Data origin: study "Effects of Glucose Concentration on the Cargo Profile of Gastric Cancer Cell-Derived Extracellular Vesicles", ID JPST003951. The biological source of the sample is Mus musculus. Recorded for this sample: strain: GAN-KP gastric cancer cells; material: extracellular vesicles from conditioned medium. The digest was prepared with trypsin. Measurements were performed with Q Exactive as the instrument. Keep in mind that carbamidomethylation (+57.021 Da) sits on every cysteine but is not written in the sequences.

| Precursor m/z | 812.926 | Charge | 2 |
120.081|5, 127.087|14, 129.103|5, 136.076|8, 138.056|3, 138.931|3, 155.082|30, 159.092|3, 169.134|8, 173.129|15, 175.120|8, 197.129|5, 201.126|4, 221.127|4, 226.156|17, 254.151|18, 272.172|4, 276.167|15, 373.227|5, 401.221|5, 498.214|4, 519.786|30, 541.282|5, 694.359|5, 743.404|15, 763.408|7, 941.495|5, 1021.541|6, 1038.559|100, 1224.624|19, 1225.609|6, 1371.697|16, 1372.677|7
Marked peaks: 175.120 (y1) | 276.167 (y2) | 743.404 (y6) | 941.495 (y8) | 1038.559 (y9) | 519.786 (y9²⁺) | 1224.624 (y11) | 1371.697 (y12) | 155.082 (b2) | 254.151 (b3) | 401.221 (b4) | 1021.541 (y9-NH3) | 127.087 (a2) | 226.156 (a3) | 373.227 (a4) | 169.134 (internal-PV-CO) | 197.129 (internal-PV) | 120.081 (F immonium)
Proposed peptide: GPVFGEPPTPLQETR
Assignment confidence: secure, 99%
PTMs: none
Bonds covered: 8 of 14
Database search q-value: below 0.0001
Source protein: Single Ig IL-1-related receptor (Sigirr, Q9JLZ8)
Location: 359-373
Order taken from the database: G1-P2, G5-E6, P8-T9, P10-E13